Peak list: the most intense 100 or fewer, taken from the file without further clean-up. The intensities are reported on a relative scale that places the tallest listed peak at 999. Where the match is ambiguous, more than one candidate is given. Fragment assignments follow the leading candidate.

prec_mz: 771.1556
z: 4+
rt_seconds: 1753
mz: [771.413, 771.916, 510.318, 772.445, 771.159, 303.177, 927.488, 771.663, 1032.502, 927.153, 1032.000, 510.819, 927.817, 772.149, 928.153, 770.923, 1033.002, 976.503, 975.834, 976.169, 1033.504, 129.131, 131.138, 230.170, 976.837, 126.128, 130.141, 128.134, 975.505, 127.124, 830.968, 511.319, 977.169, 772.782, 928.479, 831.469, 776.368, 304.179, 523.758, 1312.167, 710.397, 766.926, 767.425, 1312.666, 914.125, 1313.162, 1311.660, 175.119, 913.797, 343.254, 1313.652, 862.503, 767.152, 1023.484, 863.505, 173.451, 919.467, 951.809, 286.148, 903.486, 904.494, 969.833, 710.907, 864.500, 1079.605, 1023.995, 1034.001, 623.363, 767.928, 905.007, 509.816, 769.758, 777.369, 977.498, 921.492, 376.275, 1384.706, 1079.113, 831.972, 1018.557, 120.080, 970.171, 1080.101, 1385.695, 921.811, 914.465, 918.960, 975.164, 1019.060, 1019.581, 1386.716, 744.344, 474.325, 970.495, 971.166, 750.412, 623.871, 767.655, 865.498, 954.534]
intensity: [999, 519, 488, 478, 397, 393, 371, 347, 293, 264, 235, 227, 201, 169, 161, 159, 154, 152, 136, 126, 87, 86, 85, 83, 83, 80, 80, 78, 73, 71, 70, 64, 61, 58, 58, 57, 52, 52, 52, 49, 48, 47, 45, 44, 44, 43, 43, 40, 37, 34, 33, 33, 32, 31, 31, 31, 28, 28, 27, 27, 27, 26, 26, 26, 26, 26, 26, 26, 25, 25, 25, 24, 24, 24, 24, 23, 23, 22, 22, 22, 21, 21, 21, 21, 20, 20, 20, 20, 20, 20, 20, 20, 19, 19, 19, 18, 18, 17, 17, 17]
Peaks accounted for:
175.119  y1 +R
303.177  y2 +Q
776.368  y6
523.758  y8 2+ +NR
918.960  y15 2+
1032.000  y17 2+ +PE
913.797  y21 3+
343.254  b1 +[TMT6plex]-L
510.318  b5 2+
623.363  b7 2+ +PE
710.397  b9 2+ +SS
830.968  b11 2+ +IQ
1018.557  b14 2+ +FVE
927.153  b20 3+
969.833  b21 3+ +Q
286.148  y2-NH3
1023.484  y17-NH3 2+
771.159  precursor 4+
120.080  immonium F
230.170  intact tag
126.128  tag reporter
127.124  tag reporter
128.134  tag reporter
129.131  tag reporter
130.141  tag reporter
131.138  tag reporter
304.179  y2 isotope
510.819  b5 2+ isotope
511.319  b5 2+ 2nd isotope
623.871  b7 2+ isotope
771.413  precursor 4+ isotope
771.663  precursor 4+ 2nd isotope
771.916  precursor 4+ 3rd isotope
777.369  y6 isotope
831.469  b11 2+ isotope
831.972  b11 2+ 2nd isotope
914.125  y21 3+ isotope
914.465  y21 3+ 2nd isotope
919.467  y15 2+ isotope
927.488  b20 3+ isotope
927.817  b20 3+ 2nd isotope
928.153  b20 3+ 3rd isotope
970.171  b21 3+ isotope
1019.060  b14 2+ isotope
1032.502  y17 2+ isotope
1033.002  y17 2+ 2nd isotope
1033.504  y17 2+ 3rd isotope
Putative peptide: [TMT6plex]-LFGK[TMT6plex]DPESSIQFVENRPFNDQR
ID confidence: very high
PTMs: a TMT 6/10/11-plex tag on the N-terminus and a TMT 6/10/11-plex tag on K4
Elemental formula: C132[13C]8H215N35[15N]2O41
Share of listed intensity explained: 71%
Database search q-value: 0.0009
Order not fixed by the main ion series: F2-D5, P6-E7, I10-Q11, F12-E14, N15-R16, P17-D20

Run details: Taxon: Arabidopsis thaliana. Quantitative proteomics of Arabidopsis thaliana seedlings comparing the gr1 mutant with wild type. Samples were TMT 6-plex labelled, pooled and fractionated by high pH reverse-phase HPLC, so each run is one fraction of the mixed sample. Experimental condition: material: seedling. Protease used: trypsin. Setup: Q Exactive, HCD.